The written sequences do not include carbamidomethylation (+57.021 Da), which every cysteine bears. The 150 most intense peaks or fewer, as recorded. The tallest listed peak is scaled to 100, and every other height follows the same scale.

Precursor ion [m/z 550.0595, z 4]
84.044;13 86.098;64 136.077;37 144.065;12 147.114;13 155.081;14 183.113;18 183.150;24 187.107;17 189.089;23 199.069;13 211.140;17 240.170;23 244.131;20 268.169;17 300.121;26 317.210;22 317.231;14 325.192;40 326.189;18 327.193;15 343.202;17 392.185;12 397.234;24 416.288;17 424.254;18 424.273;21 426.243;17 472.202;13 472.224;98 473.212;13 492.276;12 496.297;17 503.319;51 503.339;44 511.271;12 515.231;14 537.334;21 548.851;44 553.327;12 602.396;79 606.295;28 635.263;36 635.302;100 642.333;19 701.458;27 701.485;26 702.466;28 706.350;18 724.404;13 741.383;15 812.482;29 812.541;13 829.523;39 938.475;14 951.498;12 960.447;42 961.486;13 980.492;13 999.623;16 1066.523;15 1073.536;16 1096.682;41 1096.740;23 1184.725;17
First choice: DTTPLNVLCSPGIQVVSVGIK
How sure: strong
Next best: -
Mods: only the fixed ones | Formula: C96H165N25O31S | Calculated mass: 2196.1824 Da | Precursor error: +12.0 ppm | Intensity explained: 34% | Bond coverage: 9 of 20 | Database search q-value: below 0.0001 | Order not shown by the fragments: D1-V7, L8-S10, G12-I13, V18-I20
Annotation: immonium Q-NH3 = 84.04 | immonium L/I = 86.10 | y1 = 147.11 | a2 = 189.09 | b2-H2O = 199.07 | int SVG = 244.13 | int PGI = 268.17 | b3-H2O = 300.12 | int PLN = 325.19 | int VSVG = 343.20 | y4 = 416.29 | y5 = 503.32 | y6 = 602.40 | y7 = 701.46 | b7 = 741.38 | y8-NH3 = 812.48 | y8 = 829.52 | y10 = 999.62 | y11 = 1096.68

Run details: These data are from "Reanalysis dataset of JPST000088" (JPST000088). Species: Homo sapiens. Enzyme: trypsin. Data acquired on TripleTOF 5600.